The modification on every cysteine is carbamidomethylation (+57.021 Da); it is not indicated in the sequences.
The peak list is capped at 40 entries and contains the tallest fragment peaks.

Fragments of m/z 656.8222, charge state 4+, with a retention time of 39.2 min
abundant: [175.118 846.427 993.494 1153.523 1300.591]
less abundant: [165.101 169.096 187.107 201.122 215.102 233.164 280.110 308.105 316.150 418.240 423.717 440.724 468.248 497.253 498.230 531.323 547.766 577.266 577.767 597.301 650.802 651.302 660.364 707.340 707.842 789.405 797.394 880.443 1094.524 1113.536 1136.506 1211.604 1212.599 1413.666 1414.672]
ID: VDTALKHDMTVIFCFGEELKDR, very high, 99%
PTMs: only the fixed ones
Molecular formula: C115H182N30O36S2
Monoisotopic mass: 2623.2774 Da
Precursor error: -6.8 ppm
Matched intensity: 90%
Bond coverage: 13 of 21
Protein match: Triosephosphate isomerase (tpiA, A5FE44)
Protein's organism: Flavobacterium johnsoniae
Observed mass: 2623.260 Da
Order taken from the database: V1-D2, A4-D8, M9-V11, K20-D21
Ion assignments:
mz,ion
175.118,y1
187.107,a2
201.122,internal TV
215.102,b2
280.110,internal FC-CO
308.105,internal FC
316.150,b3
418.240,y3
423.717,y7^2
440.724,b8^2
497.253,y8^2
531.323,y4
547.766,b10-H2O^2
577.266,y9^2
577.767,y9^2 iso1
597.301,b11-H2O^2
650.802,y10^2
651.302,y10^2 iso1
660.364,y5
707.340,y11^2
707.842,y11^2 iso1
789.405,y6
846.427,y7
880.443,b8
993.494,y8
1094.524,b10-H2O
1136.506,y9-NH3
1153.523,y9
1211.604,b11
1212.599,b11 iso1
1300.591,y10
1413.666,y11
1414.672,y11 iso1

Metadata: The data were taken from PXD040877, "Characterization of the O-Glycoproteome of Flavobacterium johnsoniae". Sample species: Flavobacterium johnsoniae UW101. Sample conditions: strain: UW101; material: soluble fraction; extract: SDS-PAGE gel bands, trypsin digest. Protein digestion was performed with trypsin. Analysis was carried out on Orbitrap Fusion Lumos.